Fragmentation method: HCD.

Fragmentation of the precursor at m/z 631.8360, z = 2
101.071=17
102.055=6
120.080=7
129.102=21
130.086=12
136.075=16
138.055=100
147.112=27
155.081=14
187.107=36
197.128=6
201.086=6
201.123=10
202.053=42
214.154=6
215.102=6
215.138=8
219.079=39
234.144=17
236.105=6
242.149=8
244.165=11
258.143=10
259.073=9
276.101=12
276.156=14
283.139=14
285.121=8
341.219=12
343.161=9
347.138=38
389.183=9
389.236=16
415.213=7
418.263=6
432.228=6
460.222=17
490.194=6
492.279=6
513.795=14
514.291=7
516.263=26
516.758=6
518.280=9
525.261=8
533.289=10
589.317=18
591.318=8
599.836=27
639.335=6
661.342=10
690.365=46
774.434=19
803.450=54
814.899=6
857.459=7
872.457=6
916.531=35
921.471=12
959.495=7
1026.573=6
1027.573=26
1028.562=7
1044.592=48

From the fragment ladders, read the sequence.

The precursor appears at m/z 631.8360 with charge 2+; its neutral mass is 1261.657 Da.

y ladder from the C-terminus, baseline water + proton = 19.018:
y1 147.112: +128.094 = K
y2 276.156: +129.044 = E
y3 389.236: +113.080 = L/I
y4 518.280: +129.044 = E
y5 589.317: +71.037 = A
y6 690.365: +101.048 = T
y7 803.450: +113.085 = L/I
y8 916.531: +113.081 = L/I
y9 1044.592: +128.061 = Q
From: last y ion; to: whole peptide (MH+); difference: 218.07 = a gap that fits A + M(+15.99), or M + S (order open)

The b ions, taken from the N-terminus, build up from a proton (1.007):
b2 219.079: +218.072 = a gap that fits A + M(+15.99), or M + S (order open)
b3 347.138: +128.059 = Q
b4 460.222: +113.084 = L/I

These steps get as far as [218.072 Da]QLLTAELEK, leaving the gaps open. Any L could be I.

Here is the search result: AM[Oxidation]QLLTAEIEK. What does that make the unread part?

AM[Oxidation] accounts for the 218.072 gap (calc. 218.073).
Whole peptide: calculated 1261.659 Da, measured 1261.657.

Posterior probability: 99%
Labelled peaks:
803.450: y7
1044.592: y9
690.365: y6
219.079: b2
347.138: b3
916.531: y8
147.112: y1
599.836: precursor-CH4SO^2
1027.573: y9-NH3
129.102: y1-H2O
589.317: y5
101.071: Q immonium
460.222: b4
389.236: y3
276.156: y2
283.139: b3-CH4SO
513.795: y9-H2O^2
155.081: b2-CH4SO
130.086: y1-NH3
276.101: int. M[Oxidation]Q
258.143: y2-H2O
389.183: int. M[Oxidation]QL
518.280: y4
242.149: int. QL
215.138: int. LT
514.291: y9-NH3^2
201.086: int. AE
214.154: int. QL-CO
432.228: a4
102.055: E immonium
1026.573: y9-H2O
197.128: int. LT-H2O